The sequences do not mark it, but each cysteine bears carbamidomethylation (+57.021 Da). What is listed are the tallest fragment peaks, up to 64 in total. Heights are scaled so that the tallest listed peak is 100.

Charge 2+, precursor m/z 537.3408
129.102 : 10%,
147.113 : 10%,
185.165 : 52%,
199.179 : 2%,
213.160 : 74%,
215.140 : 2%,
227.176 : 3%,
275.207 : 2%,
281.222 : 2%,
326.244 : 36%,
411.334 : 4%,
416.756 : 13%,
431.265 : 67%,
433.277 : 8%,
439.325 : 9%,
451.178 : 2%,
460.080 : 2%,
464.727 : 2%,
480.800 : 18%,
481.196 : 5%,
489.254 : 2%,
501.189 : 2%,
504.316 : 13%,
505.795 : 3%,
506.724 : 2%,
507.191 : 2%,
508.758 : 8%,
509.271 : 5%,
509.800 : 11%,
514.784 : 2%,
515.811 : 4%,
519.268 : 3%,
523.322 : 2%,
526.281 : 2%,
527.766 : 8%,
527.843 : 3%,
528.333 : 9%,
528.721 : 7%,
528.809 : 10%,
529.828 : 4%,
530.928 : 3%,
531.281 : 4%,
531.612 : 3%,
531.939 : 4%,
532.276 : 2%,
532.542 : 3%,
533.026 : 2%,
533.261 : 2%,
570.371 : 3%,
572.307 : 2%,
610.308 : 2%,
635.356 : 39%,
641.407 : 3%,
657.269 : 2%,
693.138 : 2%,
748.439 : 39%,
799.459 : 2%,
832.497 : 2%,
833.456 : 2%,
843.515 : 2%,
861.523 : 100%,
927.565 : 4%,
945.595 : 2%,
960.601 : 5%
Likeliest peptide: IVLIMAGTKK
Confidence in the match: confident, 99%
Mods: none
Calculated monoisotopic mass: 1072.6678 Da
Error: -0.7 ppm
Matched intensity: 78%
Backbone bonds with an ion: 8 of 9
Observed mass: 1072.667 Da
Assignments:
y1-H2O: 129.102
y1: 147.113
a2: 185.165
internal-LI-CO: 199.179
b2: 213.160
internal-LI: 227.176
y2: 275.207
b3: 326.244
a4: 411.334
y8²⁺: 431.265
y4: 433.277
b4: 439.325
y9²⁺: 480.800
y5: 504.316
precursor-H2O²⁺: 528.333
b5: 570.371
y6: 635.356
b6: 641.407
y7: 748.439
y8-H2O: 843.515
y8: 861.523
b9: 927.565
y9: 960.601

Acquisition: Conditions of this sample: run type: standard. The fragments were produced by HCD. Sample: chemically synthesised peptides.